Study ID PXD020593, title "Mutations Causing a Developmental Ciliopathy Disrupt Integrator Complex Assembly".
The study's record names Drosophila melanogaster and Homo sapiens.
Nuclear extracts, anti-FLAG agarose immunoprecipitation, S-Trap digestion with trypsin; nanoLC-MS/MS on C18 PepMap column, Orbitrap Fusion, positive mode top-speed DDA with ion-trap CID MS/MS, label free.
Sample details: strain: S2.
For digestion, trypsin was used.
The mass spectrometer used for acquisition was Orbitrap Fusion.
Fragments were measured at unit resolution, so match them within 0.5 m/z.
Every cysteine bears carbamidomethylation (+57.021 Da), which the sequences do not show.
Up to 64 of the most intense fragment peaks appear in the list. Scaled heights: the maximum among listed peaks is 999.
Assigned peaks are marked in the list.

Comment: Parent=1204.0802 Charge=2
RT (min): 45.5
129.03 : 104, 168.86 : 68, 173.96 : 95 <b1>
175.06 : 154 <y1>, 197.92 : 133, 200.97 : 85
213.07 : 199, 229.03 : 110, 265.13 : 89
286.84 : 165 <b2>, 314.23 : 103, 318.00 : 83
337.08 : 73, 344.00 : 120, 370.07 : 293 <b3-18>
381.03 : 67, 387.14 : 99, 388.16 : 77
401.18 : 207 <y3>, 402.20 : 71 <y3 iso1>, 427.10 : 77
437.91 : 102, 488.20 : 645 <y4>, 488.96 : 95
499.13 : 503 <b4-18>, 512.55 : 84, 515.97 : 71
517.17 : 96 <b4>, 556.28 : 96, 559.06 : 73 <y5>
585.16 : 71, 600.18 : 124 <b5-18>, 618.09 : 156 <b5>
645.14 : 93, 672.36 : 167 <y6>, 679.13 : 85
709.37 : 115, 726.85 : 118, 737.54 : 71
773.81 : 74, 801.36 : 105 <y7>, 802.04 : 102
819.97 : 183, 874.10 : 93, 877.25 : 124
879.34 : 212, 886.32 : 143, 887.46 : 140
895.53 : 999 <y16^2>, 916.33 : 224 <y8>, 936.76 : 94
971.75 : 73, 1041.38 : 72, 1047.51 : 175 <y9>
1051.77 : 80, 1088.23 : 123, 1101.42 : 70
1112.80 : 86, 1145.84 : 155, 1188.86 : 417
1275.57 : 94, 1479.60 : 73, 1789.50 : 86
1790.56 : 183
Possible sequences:
1) [+42.0106]-MLTETPMASENIMDELASLIR (prob. 99%)
Modified residues: acetylation on the N-terminus
Elemental formula: C101H171N25O36S3
Precursor error: -0.9 ppm
Bond coverage: 12 of 20
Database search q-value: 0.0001
Protein: Abelson interacting protein, isoform D (Abi, A0A0B4K774)
Residues: 1-21